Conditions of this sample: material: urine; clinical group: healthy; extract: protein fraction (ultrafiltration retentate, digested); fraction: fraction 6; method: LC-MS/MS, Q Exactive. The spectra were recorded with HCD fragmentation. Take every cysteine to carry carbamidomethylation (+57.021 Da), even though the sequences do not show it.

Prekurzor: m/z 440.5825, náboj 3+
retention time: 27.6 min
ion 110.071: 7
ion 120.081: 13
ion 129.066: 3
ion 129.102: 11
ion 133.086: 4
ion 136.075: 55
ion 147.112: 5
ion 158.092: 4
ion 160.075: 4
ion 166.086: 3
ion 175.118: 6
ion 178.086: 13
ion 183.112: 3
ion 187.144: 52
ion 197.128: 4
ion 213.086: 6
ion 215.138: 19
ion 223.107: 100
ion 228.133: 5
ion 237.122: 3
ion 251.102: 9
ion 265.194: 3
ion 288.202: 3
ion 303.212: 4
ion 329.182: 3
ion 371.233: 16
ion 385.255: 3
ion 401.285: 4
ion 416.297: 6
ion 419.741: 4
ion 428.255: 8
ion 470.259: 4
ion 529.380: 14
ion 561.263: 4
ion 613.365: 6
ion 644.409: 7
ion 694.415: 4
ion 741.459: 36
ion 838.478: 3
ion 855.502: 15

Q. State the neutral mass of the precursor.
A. By the relation M = (m/z − 1.00728) × 3, M is 1318.726 Da.

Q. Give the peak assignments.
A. y1 +K 147.112, y2 +R 303.212, y3 +I 416.297, y4 +L 529.380, y4^2 265.194, y5 +D 644.409, y6 +P 741.459, y6^2 371.233, y7 +N 855.502, y7^2 428.255, b2 +SY 251.102, y1-H2O 129.102, y7-NH3 838.478, y7-NH3^2 419.741, b5-H2O 561.263, a2 223.107, int TL-CO 187.144, int TL-H2O 197.128, int PD 213.086, int TL 215.138, int LN 228.133, int TLN 329.182, Imm-Y 136.075

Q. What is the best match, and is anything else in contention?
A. SYTLNPDLIRK [0.99]

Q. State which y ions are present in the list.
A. y1, y2, y3, y4, y5, y6 and y7.

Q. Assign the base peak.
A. The ion a2 accounts for m/z 223.107: the first 2 residues (SY), charge 1+, minus CO.

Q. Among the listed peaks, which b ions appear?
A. b2.

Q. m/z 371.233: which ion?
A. m/z 371.233 represents y6^2, namely the last 6 residues (PDLIRK), charge 2+.